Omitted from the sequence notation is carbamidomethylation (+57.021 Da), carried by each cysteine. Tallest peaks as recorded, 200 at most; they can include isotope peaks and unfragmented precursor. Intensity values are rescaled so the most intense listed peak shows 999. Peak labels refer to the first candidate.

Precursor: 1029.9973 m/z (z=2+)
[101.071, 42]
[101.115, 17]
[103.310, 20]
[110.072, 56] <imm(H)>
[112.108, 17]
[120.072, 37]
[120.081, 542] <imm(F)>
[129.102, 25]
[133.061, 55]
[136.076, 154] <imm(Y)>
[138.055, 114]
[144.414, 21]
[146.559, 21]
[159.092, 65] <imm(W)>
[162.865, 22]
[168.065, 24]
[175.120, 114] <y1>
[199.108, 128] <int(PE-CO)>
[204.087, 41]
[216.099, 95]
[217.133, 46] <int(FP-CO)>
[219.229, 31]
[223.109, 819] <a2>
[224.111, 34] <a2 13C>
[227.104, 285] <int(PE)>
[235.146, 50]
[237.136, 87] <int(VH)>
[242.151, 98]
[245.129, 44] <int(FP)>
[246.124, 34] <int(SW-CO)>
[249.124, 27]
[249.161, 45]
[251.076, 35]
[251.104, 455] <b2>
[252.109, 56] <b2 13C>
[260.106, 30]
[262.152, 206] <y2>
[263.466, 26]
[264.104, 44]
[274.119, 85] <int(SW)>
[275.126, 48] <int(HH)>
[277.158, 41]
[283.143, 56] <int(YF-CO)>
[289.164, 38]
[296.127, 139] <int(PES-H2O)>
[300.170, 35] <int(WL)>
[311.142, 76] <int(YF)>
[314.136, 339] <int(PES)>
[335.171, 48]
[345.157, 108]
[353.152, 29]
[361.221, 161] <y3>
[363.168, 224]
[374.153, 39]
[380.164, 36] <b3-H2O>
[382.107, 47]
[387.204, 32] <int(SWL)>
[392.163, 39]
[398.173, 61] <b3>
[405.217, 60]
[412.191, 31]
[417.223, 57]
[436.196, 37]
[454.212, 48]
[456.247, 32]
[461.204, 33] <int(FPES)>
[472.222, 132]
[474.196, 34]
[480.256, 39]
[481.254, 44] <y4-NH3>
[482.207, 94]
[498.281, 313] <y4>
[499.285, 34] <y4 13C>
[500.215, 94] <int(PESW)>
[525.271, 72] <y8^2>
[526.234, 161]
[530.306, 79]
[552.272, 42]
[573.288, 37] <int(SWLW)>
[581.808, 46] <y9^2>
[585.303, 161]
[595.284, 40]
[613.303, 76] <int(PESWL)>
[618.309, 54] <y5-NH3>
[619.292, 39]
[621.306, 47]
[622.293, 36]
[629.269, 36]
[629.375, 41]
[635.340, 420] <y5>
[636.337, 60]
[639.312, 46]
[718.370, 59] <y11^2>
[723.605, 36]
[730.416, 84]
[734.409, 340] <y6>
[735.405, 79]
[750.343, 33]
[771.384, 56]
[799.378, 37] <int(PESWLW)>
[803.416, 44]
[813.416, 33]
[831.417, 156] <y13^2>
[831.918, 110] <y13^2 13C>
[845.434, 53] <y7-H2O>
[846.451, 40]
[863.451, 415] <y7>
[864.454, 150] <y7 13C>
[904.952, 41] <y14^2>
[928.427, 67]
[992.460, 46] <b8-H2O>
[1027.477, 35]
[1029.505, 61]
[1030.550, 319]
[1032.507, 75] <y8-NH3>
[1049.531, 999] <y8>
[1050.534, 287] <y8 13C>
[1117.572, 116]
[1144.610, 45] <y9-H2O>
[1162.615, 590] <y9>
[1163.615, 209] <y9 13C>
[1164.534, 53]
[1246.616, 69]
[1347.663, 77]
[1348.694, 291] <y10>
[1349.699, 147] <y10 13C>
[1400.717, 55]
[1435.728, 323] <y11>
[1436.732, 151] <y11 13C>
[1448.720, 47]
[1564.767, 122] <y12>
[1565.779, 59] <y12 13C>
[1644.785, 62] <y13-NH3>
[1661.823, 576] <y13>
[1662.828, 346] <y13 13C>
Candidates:
* SYFPESWLWEVHHVSR: 99%
Mods: none; Molecular formula: C98H131N25O25; Precursor error: +2.5 ppm; Intensity explained: 73%; Bond coverage: 14 of 15; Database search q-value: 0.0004; Protein: Complement C5 (C5, A0A6J2EZS2); Order not shown by the fragments: S1-Y2

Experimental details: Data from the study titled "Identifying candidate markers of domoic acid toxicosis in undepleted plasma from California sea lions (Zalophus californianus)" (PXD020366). Organism: Zalophus californianus. Conditions of this sample: material: plasma, undepleted. The peptides come from proteins digested with trypsin. The data come from Orbitrap Fusion Lumos.